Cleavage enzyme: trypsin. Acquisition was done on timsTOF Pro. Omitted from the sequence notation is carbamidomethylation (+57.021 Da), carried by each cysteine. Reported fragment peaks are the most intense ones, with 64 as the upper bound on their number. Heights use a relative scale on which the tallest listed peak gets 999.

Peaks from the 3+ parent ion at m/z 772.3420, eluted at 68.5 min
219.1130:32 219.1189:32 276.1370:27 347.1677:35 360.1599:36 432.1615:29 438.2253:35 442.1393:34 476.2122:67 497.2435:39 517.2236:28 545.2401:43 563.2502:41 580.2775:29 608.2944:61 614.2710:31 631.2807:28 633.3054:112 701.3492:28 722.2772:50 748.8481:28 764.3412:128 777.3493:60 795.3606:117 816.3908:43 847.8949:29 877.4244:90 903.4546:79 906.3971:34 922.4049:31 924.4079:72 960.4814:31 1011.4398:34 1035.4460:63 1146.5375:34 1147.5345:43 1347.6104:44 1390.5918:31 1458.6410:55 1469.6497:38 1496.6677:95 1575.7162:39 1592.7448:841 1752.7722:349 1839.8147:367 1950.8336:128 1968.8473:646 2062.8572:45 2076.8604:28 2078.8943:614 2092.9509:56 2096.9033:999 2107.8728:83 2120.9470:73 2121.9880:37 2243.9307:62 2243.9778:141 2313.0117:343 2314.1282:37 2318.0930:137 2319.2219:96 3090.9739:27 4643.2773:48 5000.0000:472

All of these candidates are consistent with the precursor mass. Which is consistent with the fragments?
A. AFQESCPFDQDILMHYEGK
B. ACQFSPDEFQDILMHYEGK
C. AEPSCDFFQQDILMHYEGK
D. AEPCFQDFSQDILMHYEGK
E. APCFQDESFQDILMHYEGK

Choice A, AFQESCPFDQDILMHYEGK.

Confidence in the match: confident
Peak annotations: 633.3054 -> y5 | 764.3412 -> y6 | 877.4244 -> y7 | 1592.7448 -> y13 | 1752.7722 -> y14 | 1839.8147 -> y15 | 1968.8473 -> y16 | 2096.9033 -> y17 | 2243.9778 -> y18 | 219.1130 -> b2 | 347.1677 -> b3 | 476.2122 -> b4 | 563.2502 -> b5 | 608.2944 -> y10-H2O 2+ | 1575.7162 -> y13-NH3 | 1950.8336 -> y16-H2O | 2078.8943 -> y17-H2O | 545.2401 -> b5-H2O | 276.1370 -> internal-FQ